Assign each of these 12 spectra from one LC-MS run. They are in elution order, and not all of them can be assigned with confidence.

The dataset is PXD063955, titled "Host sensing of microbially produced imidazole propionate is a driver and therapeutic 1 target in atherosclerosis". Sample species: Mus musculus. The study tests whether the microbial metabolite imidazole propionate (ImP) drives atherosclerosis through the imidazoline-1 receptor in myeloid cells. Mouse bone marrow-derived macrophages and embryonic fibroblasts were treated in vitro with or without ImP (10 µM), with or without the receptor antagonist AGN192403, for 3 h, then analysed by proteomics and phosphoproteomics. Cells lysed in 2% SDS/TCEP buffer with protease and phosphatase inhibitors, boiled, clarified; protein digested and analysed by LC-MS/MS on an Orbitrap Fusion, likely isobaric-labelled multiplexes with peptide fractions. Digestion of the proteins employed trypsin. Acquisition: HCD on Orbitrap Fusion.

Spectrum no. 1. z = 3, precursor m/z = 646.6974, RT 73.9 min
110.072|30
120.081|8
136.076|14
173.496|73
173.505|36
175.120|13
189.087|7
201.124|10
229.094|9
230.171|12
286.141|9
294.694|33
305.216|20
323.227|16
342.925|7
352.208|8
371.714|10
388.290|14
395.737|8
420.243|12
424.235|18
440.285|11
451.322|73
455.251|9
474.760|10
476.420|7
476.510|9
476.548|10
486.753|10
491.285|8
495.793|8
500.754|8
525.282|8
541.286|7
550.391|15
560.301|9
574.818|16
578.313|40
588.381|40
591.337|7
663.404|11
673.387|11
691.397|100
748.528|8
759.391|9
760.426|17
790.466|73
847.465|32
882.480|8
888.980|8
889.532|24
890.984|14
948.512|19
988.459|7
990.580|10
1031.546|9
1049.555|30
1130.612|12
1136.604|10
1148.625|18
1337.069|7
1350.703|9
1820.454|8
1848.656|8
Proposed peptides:
- (+304.21)-DASLVVTTSGDHK(+304.21) (prob. 0.99)
PTMs: a TMTpro tag on the N-terminus and a TMTpro tag on K13
Error: -0.6 ppm
Matched intensity: 64%
Bonds covered: 12 of 12
Protein's organism: Mus musculus
Peaks accounted for:
110.072,imm. H
189.087,internal TS
201.124,internal SL
294.694,y2^2+
305.216,tag ion
352.208,y3^2+
371.714,y4-18^2+
420.243,b1
424.235,y5^2+
451.322,y1
474.760,y6^2+
491.285,b2
525.282,y7^2+
560.301,b3-18
574.818,y8^2+
578.313,b3
588.381,y2
663.404,a4
673.387,b4-18
691.397,b4
760.426,y4
790.466,b5
847.465,y5
889.532,b6
948.512,y6
990.580,b7
1031.546,y7-18
1049.555,y7
1130.612,y8-18
1148.625,y8
1350.703,b11

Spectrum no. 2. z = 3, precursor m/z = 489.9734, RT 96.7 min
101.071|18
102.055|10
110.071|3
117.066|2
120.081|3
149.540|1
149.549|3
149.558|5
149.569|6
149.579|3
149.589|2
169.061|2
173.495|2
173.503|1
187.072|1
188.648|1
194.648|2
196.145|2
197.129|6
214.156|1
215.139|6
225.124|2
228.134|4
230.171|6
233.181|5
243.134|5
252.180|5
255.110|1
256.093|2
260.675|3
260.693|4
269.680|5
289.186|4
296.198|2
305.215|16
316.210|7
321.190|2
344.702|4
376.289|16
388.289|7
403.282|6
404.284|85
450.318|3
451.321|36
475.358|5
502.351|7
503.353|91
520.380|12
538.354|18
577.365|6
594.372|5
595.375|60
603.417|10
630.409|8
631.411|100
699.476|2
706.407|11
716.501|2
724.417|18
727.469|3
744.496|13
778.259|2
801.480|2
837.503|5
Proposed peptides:
- (+304.21)-VVQLEGSK(+304.21) (prob. 0.99)
PTMs: a TMTpro tag on the N-terminus and a TMTpro tag on K8
Error: +2.0 ppm
Matched intensity: 81%
Bonds covered: 7 of 7
Protein's organism: Mus musculus
Peaks accounted for:
101.071,imm. Q
102.055,imm. E
169.061,internal EG-18
187.072,internal EG
215.139,internal LE-28
225.124,internal LE-18
228.134,internal VQ
243.134,internal LE
260.675,y2-18^2+
269.680,y2^2+
289.186,y3-18^2+
305.215,tag ion
376.289,a1
404.284,b1
451.321,y1
475.358,a2
503.353,b2
538.354,y2
577.365,y3-18
595.375,y3
603.417,a3
631.411,b3
706.407,y4-18
716.501,a4
724.417,y4
727.469,b4-17
744.496,b4
837.503,y5

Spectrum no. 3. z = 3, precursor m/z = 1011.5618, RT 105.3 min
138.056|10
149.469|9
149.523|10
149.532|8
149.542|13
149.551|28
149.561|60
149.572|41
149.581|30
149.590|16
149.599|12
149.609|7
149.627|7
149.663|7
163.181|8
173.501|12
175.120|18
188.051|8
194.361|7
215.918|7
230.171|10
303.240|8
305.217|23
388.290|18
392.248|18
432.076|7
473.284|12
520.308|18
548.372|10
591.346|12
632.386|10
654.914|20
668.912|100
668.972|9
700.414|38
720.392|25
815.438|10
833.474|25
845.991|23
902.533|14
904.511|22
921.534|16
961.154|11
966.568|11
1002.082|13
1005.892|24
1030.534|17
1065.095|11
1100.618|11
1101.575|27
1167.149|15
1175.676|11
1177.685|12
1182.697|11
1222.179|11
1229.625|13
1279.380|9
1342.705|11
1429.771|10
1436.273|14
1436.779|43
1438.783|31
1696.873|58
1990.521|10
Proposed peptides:
- (+304.21)-SQAELAK(+304.21)PQELQASQDQVAQVR (prob. 0.99)
PTMs: a TMTpro tag on the N-terminus and a TMTpro tag on K7
Error: +2.9 ppm
Matched intensity: 50%
Bonds covered: 15 of 21
Protein's organism: Mus musculus
Peaks accounted for:
175.120,y1
305.217,tag ion
392.248,b1
473.284,y4
520.308,b2
591.346,b3
668.912,b7^2+
700.414,y6
720.392,b4
815.438,y7
833.474,b5
845.991,b10^2+
902.533,b11^2+
904.511,b6
966.568,b12^2+
1002.082,b13^2+
1005.892,prec-17^3+
1030.534,y9
1065.095,y16^2+
1100.618,y17^2+
1101.575,y10
1167.149,b16^2+
1222.179,b17-18^2+
1229.625,y11
1342.705,y12
1696.873,y15

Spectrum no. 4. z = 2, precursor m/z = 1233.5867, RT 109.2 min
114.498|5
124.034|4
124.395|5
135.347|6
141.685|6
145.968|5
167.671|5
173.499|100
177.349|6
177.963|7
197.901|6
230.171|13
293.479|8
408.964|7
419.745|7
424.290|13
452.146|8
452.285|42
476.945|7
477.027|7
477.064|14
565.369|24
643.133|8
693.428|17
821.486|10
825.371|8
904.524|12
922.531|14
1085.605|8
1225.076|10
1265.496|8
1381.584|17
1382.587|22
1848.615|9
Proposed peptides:
- (+304.21)-FIQQTYPSGGEEQAQYC(+57.02)R (prob. 0.90)
PTMs: a TMTpro tag on the N-terminus and carbamidomethylation on C17
Error: -0.7 ppm
Matched intensity: 44%
Bonds covered: 7 of 17
Protein's organism: Mus musculus
Peaks accounted for:
424.290,a1
452.285,b1
565.369,b2
693.428,b3
821.486,b4
825.371,y6
904.524,b5-18
922.531,b5
1085.605,b6
1225.076,prec-17^2+
1381.584,y12
1382.587,y12 isotope

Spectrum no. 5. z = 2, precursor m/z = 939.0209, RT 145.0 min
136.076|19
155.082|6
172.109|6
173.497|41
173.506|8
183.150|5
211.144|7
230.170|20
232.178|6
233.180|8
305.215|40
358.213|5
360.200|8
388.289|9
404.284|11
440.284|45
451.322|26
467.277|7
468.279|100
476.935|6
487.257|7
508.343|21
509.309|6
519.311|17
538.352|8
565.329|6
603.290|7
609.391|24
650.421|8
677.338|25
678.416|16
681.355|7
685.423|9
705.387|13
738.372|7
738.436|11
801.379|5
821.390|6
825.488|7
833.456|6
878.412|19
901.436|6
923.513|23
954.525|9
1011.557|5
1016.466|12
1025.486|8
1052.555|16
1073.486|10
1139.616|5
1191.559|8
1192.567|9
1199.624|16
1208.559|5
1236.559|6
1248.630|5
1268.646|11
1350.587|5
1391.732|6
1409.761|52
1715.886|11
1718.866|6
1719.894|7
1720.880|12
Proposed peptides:
- (+304.21)-YPLFEGQETGK(+304.21) (prob. 0.99)
PTMs: a TMTpro tag on the N-terminus and a TMTpro tag on K11
Error: +2.4 ppm
Matched intensity: 57%
Bonds covered: 10 of 10
Protein's organism: Mus musculus
Peaks accounted for:
136.076,imm. Y
183.150,internal PL-28
211.144,internal PL
305.215,tag ion
358.213,internal PLF
440.284,a1
451.322,y1
468.279,b1
487.257,internal PLFE
508.343,y2
565.329,b2
609.391,y3
650.421,a3
678.416,b3
705.387,y10^2+
738.436,y4
825.488,b4
923.513,y6
954.525,b5
1011.557,b6
1052.555,y7
1139.616,b7
1199.624,y8
1268.646,b8
1409.761,y10

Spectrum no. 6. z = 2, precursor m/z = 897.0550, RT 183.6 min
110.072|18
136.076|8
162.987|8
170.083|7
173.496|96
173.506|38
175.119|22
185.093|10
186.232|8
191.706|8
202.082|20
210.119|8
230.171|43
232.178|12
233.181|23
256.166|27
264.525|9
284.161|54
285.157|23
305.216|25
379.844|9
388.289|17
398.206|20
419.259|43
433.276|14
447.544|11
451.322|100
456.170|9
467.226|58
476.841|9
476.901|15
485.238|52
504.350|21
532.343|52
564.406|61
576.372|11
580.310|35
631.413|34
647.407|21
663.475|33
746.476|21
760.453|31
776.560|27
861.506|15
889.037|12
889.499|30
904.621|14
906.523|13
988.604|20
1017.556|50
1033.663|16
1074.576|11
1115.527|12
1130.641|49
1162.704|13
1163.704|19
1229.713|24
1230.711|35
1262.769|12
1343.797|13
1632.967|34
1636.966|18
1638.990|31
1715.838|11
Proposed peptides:
- (+304.21)-NIVEEQLVLK(+304.21) (prob. 0.99)
PTMs: a TMTpro tag on the N-terminus and a TMTpro tag on K10
Error: -0.0 ppm
Matched intensity: 41%
Bonds covered: 9 of 9
Protein's organism: Mus musculus
Peaks accounted for:
305.216,tag ion
419.259,b1
451.322,y1
504.350,a2
532.343,b2
564.406,y2
631.413,b3
663.475,y3
760.453,b4
776.560,y4
861.506,a5
889.499,b5
904.621,y5
1017.556,b6
1033.663,y6
1130.641,b7
1162.704,y7
1229.713,b8
1230.711,b8 isotope

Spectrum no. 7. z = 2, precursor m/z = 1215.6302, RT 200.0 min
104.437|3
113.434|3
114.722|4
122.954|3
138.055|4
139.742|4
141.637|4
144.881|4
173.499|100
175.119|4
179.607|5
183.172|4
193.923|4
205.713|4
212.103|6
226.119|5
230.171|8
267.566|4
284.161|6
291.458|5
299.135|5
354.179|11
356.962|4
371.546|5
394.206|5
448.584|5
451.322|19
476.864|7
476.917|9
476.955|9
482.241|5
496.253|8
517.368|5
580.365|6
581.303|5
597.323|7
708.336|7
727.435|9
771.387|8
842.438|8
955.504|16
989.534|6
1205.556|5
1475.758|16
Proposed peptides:
- (+304.21)-YESSALPAGQLTSLPDYASR (prob. 0.90)
PTMs: a TMTpro tag on the N-terminus
Error: +2.4 ppm
Matched intensity: 19%
Bonds covered: 7 of 19
Protein's organism: Mus musculus
Peaks accounted for:
175.119,y1
496.253,y4
597.323,b2
708.336,y6
771.387,b4
842.438,b5
955.504,b6
1475.758,y14

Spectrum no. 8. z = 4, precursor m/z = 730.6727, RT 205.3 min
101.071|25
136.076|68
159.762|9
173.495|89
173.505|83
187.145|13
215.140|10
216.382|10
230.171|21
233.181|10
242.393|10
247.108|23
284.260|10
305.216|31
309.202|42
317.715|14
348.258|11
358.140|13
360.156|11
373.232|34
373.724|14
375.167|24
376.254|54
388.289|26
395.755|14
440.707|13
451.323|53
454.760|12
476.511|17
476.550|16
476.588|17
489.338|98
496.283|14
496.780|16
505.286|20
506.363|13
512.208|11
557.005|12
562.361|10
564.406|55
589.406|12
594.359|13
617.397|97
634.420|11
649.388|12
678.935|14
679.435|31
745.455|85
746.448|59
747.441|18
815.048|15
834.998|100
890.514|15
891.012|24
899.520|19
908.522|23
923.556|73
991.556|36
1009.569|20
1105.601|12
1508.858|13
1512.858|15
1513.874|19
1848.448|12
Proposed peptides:
- (+304.21)-ALQQYTLEPSEK(+304.21)PFDLK(+304.21) (prob. 0.99)
PTMs: a TMTpro tag on the N-terminus, a TMTpro tag on K12 and a TMTpro tag on K17
Error: +1.4 ppm
Matched intensity: 55%
Bonds covered: 12 of 16
Protein's organism: Mus musculus
Peaks accounted for:
101.071,imm. Q
136.076,imm. Y
187.145,internal TL-28
215.140,internal TL
305.216,tag ion
348.258,a1
360.156,internal PFD
376.254,b1
451.323,y1
489.338,b2
557.005,y9^3+
564.406,y2
589.406,a3
617.397,b3
649.388,internal SEK(+304.21)
679.435,y3
745.455,b4
834.998,y9^2+
890.514,b5-18
891.012,y10-17^2+
899.520,y10^2+
908.522,b5
923.556,y5
991.556,b6-18
1009.569,b6

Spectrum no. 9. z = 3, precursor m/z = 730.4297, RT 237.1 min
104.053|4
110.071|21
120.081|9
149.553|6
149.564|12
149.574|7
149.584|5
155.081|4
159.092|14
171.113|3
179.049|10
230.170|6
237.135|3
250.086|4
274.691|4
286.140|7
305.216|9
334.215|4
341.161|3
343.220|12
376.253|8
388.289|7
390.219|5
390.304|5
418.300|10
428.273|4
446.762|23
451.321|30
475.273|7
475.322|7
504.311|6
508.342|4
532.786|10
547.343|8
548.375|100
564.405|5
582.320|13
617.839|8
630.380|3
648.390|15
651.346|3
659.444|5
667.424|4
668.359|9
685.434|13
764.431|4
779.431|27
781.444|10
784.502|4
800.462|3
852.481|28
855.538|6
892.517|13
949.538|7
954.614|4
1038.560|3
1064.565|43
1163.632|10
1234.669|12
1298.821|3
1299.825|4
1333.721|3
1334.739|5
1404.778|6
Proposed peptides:
- (+304.21)-IETMLGDVAVAVHPK(+304.21) selected as M+1 (prob. 0.90)
PTMs: a TMTpro tag on the N-terminus and a TMTpro tag on K15
Matched intensity: 59%
Bonds covered: 14 of 14
Peaks accounted for:
104.053,imm. M
110.071,imm. H
171.113,internal LG
237.135,internal VH
274.691,y2^2+
286.140,internal LGD
305.216,tag ion
343.220,y3^2+
390.304,a1
418.300,b1
428.273,y5^2+
451.321,y1
547.343,b2
548.375,y2
630.380,b3-18
648.390,b3
667.424,y3-18
685.434,y3
779.431,b4
784.502,y4
855.538,y5
892.517,b5
949.538,b6
954.614,y6
1064.565,b7
1163.632,b8
1234.669,b9
1404.778,b11

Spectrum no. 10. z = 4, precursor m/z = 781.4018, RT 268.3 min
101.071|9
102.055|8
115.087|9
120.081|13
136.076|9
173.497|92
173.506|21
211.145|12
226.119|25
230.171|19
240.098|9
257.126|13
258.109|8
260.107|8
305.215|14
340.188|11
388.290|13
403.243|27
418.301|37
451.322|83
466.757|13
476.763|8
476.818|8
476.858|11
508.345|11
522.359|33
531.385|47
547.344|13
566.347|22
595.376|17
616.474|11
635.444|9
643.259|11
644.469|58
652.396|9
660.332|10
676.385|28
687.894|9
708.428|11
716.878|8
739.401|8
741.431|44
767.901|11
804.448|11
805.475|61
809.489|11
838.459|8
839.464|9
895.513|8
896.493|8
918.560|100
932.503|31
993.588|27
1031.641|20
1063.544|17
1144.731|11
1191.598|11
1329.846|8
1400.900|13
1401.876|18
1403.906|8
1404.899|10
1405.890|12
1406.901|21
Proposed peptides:
- (+304.21)-ELEQQMQQILDDTSEPQPGEAK(+304.21) (prob. 0.90)
PTMs: a TMTpro tag on the N-terminus and a TMTpro tag on K22
Error: +1.5 ppm
Matched intensity: 29%
Bonds covered: 10 of 21
Protein's organism: Mus musculus
Peaks accounted for:
101.071,imm. Q
102.055,imm. E
240.098,internal GEA-18
258.109,internal GEA
305.215,tag ion
403.243,y5^2+
451.322,y1
522.359,y2
547.344,b2
676.385,b3
708.428,y4
804.448,b4
805.475,y5
932.503,b5
1063.544,b6
1191.598,b7

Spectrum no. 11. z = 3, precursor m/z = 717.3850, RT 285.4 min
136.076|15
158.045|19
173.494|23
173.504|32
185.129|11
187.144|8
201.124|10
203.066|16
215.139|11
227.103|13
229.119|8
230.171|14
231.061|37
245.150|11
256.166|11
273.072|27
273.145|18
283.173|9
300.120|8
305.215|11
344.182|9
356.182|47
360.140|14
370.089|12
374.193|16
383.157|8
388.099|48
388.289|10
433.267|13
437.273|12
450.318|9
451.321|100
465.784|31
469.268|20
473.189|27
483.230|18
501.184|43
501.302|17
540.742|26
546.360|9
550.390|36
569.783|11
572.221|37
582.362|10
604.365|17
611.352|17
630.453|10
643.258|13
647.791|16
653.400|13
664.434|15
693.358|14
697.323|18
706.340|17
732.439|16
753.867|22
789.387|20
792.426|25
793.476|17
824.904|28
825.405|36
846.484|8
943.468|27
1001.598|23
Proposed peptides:
- (+304.21)-ALGWPSLAAAIHAQVPED (prob. 0.50)
Peaks accounted for:
305.215,tag ion
360.140,y3
546.360,b3
732.439,b4
846.484,b14^2+

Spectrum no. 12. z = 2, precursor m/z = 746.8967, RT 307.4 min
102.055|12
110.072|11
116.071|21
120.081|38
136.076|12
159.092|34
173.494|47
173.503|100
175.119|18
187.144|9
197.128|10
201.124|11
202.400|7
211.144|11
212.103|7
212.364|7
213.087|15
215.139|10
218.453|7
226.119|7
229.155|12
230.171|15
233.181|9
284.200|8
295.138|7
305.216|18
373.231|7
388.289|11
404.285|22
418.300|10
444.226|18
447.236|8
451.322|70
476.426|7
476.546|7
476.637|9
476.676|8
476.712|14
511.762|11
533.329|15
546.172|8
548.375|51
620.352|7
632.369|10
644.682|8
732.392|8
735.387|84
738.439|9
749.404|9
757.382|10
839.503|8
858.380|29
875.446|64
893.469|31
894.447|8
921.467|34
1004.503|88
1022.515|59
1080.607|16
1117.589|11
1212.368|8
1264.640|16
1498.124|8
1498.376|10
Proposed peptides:
- (+304.21)-VESDWTIELP (prob. 0.99)
PTMs: a TMTpro tag on the N-terminus
Error: +0.5 ppm
Matched intensity: 37%
Bonds covered: 7 of 9
Protein's organism: Mus musculus
Peaks accounted for:
102.055,imm. E
116.071,y1
159.092,imm. W
211.144,y2-18
229.155,y2
305.216,tag ion
404.285,b1
533.329,b2
735.387,b4
893.469,a5
921.467,b5
1004.503,b6-18
1022.515,b6
1117.589,b7-18
1264.640,b8